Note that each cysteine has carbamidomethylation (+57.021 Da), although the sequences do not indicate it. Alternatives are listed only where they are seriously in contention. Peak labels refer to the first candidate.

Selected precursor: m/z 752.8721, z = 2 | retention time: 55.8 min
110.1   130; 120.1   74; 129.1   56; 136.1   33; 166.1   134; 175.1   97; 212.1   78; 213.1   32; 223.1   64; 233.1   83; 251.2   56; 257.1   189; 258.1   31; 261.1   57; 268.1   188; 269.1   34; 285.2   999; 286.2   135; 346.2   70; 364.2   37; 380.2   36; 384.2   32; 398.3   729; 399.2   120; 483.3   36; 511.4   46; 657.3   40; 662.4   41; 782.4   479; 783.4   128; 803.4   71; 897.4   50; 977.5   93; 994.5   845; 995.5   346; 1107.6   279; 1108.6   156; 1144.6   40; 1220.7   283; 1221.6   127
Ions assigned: imm(H) (110.1), imm(Y) (136.1), y1 (175.1), a2 (257.1), b2-NH3 (268.1), b2 (285.2), b3-H2O (380.2), b3 (398.3), b3 iso1 (399.2), a4 (483.3), b4 (511.4), y6 (782.4), y6 iso1 (783.4), y7 (897.4), y8-NH3 (977.5), y8 (994.5), y8 iso1 (995.5), y9 (1107.6), y9 iso1 (1108.6), y10 (1220.7), y10 iso1 (1221.6)
ID: FHIIPDGNCLYR (confidence 99%)
Mods: only the fixed ones
Chemical formula: C68H101N19O18S
Theoretical neutral mass: 1503.7293 Da
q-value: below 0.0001
Order taken from the database: F1-H2, G7-Y11

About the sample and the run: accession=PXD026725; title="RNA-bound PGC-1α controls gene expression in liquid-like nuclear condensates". The material is from Mus musculus. Digested with trypsin. Fragment masses are of low resolution, good to about 0.5 m/z.